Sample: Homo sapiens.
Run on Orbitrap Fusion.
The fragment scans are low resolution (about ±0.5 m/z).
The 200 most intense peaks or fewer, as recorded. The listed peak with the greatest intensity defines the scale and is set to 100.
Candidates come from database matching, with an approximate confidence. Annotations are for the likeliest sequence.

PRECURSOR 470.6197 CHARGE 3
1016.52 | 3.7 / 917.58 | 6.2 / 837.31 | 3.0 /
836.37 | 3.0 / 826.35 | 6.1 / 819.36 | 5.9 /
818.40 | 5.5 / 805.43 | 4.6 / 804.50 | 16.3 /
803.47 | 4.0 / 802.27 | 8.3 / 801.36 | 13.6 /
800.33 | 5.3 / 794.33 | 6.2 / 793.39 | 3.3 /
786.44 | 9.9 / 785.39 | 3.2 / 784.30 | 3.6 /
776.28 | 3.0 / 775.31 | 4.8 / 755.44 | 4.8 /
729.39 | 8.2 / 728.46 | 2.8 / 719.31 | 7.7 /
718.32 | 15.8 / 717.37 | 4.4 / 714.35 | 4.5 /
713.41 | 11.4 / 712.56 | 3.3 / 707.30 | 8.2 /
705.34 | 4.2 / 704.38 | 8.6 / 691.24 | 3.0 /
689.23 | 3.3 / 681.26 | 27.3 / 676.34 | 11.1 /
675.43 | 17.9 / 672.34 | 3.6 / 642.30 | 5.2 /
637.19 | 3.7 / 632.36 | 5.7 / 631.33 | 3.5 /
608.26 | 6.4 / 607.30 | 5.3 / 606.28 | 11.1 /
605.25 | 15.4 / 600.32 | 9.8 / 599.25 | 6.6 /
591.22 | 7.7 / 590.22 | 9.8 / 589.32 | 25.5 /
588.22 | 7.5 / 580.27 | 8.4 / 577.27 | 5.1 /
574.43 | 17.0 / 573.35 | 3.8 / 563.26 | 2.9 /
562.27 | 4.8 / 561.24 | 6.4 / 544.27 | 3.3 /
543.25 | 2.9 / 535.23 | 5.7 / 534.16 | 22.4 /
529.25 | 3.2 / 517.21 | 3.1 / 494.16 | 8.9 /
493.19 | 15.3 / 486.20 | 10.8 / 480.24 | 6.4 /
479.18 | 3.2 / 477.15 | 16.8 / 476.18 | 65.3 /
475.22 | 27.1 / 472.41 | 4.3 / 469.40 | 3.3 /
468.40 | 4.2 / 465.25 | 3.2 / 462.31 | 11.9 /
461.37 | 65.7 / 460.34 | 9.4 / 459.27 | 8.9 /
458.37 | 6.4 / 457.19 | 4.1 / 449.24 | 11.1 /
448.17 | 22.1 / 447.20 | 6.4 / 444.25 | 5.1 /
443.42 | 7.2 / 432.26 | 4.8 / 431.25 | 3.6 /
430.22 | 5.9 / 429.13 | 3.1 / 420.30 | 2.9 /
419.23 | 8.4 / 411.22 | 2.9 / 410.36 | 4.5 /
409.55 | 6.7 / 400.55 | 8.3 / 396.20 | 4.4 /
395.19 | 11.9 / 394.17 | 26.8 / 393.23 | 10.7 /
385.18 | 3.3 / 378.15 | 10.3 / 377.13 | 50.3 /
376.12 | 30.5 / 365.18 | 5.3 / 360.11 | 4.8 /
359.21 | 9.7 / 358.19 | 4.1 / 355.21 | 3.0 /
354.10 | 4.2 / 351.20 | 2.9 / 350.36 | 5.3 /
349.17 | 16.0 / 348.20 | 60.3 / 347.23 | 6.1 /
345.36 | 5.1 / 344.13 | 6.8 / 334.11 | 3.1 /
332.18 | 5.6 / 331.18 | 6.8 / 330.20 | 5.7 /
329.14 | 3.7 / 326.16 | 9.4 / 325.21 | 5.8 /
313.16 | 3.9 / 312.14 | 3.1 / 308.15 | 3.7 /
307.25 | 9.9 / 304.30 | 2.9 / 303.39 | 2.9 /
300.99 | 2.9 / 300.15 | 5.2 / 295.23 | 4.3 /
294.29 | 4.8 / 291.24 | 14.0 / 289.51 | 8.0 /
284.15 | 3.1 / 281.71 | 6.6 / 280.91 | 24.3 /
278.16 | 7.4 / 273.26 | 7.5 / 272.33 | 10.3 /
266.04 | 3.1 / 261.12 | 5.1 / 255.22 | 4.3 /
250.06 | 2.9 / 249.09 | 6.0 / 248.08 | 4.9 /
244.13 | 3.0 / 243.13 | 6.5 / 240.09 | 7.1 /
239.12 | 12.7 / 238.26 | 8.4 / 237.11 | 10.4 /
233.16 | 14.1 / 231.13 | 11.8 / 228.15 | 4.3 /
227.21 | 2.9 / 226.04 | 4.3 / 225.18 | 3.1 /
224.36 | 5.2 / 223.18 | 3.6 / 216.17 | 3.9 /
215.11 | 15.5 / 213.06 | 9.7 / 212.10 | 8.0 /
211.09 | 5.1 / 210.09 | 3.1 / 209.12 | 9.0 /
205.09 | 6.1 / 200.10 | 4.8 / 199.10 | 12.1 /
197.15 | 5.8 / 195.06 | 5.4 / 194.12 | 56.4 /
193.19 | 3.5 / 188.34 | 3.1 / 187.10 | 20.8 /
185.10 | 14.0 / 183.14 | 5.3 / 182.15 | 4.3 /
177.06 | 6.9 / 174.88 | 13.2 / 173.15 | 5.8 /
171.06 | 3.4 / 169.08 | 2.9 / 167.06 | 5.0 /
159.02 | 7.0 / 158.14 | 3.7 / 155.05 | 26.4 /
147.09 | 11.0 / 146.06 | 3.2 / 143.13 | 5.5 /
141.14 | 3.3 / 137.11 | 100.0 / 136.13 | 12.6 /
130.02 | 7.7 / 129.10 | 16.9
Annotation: 137.11 [y1-H2O]; 461.37 [y4]; 476.18 [b4-NH3]; 348.20 [y3]; 377.13 [b3-NH3]; 376.12 [b3-H2O]; 475.22 [b8^2+ or b4-H2O]; 394.17 [b3]; 155.05 [y1]; 589.32 [b5-NH3]; 675.43 [y6]; 574.43 [y5]; 477.15 [b4-NH3 iso1]; 804.50 [y7]; 493.19 [b4]; 291.24 [y2]; 239.12 [b2-H2O]; 462.31 [y4 iso1]; 231.13 [y4^2+]; 378.15 [b3-NH3 iso1]; 590.22 [b5-NH3 iso1]; 459.27 [y8^2+]; 917.58 [y8]; 805.43 [y7 iso1]; 836.37 [b7]
Rank 1: QQHVIETLIGK[+8.0142]K[+8.0142]
Confidence: confident
Modified residues: a heavy SILAC label on K11 and a heavy SILAC label on K12
Formula: C50[13C]12H108N14[15N]4O18
Calculated monoisotopic mass: 1408.8373 Da
Precursor error: -0.0 ppm
Explained intensity: 35%
Backbone bonds with an ion: 9 of 11
Protein: T-complex protein 1 subunit epsilon (CCT5, P48643)
Protein's organism: Homo sapiens
Measured neutral mass: 1408.837 Da